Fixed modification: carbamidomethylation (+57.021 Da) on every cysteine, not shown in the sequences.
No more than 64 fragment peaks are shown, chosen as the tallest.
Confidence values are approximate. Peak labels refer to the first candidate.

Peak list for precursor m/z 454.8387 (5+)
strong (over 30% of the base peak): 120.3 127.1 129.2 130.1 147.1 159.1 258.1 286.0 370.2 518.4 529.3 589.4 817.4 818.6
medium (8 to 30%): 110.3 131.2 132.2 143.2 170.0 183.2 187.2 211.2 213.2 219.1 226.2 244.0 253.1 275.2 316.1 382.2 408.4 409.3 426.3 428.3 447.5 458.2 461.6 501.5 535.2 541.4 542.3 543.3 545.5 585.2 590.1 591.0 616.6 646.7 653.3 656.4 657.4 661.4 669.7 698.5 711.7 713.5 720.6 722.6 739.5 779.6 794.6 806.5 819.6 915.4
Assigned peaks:
120.3: imm F
147.1: y1+
159.1: imm W
258.1: a2+
275.2: y2+
286.0: b2+
409.3: y7++
518.4: y4+
535.2: y9++
589.4: y5+
656.4: y11++
817.4: y7+
818.6: y7+ isotope
915.4: y8-NH3+
Interpretation: VWVFKGEILEHDPMAQDKK
Match probability: 99%
Modified residues: none
Elemental formula: C104H160N26O29S
Calculated mass: 2269.1565 Da
Matched intensity: 30%
Bond coverage: 8 of 18
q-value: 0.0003
Protein's organism: Methylorubrum extorquens
Order not fixed by the main ion series: V1-W2, V3-I8, L9-E10, H11-D12, P13-M14, Q16-D17

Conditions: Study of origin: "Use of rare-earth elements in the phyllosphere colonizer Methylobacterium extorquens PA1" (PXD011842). The biological material was derived from Methylorubrum extorquens PA1. Protease used: trypsin. Which instrument and fragmentation? Orbitrap Fusion and HCD. Low-resolution MS/MS; allow 0.5 m/z on fragment masses.